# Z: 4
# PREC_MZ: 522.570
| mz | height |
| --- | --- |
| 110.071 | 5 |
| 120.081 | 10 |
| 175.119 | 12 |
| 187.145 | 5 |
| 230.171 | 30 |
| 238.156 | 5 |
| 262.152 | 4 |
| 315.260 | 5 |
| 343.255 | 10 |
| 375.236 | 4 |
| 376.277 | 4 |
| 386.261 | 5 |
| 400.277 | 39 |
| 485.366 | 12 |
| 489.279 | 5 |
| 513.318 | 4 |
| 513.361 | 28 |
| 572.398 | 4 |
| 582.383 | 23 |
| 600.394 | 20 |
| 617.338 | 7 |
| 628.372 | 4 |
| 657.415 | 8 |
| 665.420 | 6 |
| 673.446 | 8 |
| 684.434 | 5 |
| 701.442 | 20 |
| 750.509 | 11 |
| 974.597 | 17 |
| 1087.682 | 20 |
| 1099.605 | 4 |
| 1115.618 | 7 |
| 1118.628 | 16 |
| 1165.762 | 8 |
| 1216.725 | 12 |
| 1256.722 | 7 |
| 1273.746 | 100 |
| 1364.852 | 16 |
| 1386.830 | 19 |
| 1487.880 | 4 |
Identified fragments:
- 175.119: y1 +R
- 262.152: y2 +S
- 375.236: y3 +L
- 489.279: y4 +N
- 617.338: y5 +Q
- 974.597: y6 +K[TMT6plex]
- 1087.682: y7 +L
- 1216.725: y8 +E
- 1273.746: y9 +G
- 1386.830: y10 +L
- 1487.880: y11 +T
- 343.255: b1 +[TMT6plex]-L
- 400.277: b2 +G
- 513.361: b3 +L
- 600.394: b4 +S
- 701.442: b5 +T
- 1256.722: y9-NH3
- 628.372: y9-H2O(2+)
- 582.383: b4-H2O
- 315.260: a1
- 485.366: a3
- 572.398: a4
- 673.446: a5
- 657.415: GELK[TMT6plex] internal
- 230.171: tag ion
What it could be:
  [TMT6plex]-LGLSTLGELK[TMT6plex]QNLSR | 99%
Elemental formula: C86[13C]8H165N23[15N]2O27
Matched intensity: 79%
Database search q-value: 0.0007
Source protein: Tumor protein D54 (TPD52L2, O43399)
Protein positions: 81-95
Observed mass: 2086.251 Da
Order not shown by the fragments: none

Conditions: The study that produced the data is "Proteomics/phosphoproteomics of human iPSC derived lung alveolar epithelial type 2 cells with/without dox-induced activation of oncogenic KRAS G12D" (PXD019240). The material is from Homo sapiens. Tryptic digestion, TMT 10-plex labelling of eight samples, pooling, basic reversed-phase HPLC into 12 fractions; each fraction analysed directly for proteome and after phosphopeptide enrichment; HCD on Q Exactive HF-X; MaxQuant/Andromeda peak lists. Recorded for this sample: strain: iPSC line with NKX2-1 GFP and SFTPC tdTomato reporters; material: iPSC-derived alveolar epithelial type 2 cells; genotype: doxycycline-inducible KRAS G12D in AAVS1; extract: whole proteome; tmt mix: doxycycline vs vehicle. The protein sample was treated with trypsin for digestion. Acquired on Q Exactive HF-X. Peaks come from MaxQuant's processed lists, in which most multiply charged fragments are given as 1+.